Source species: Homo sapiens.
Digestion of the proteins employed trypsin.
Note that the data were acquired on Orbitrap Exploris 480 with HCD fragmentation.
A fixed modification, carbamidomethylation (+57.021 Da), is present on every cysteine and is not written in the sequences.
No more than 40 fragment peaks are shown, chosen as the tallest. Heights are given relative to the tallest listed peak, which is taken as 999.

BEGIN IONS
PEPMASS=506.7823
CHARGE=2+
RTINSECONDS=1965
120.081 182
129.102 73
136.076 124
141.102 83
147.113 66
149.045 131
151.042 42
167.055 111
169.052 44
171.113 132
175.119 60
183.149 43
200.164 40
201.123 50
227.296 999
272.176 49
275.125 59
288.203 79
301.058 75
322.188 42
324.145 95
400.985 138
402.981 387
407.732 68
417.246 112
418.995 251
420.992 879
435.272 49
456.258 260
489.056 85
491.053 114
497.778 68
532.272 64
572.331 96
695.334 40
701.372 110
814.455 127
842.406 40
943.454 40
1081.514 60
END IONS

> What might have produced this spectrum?
* TPLEHIFR [0.99]

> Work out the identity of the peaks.
y1 (175.119), y2 (322.188), y3 (435.272), y4 (572.331), y5 (701.372), y6 (814.455), y6(2+) (407.732), y7(2+) (456.258), a2 (171.113), p-18(2+) (497.778), F immonium (120.081)

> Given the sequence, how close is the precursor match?
We calculate m/z 506.7824, so the error is -0.1 ppm.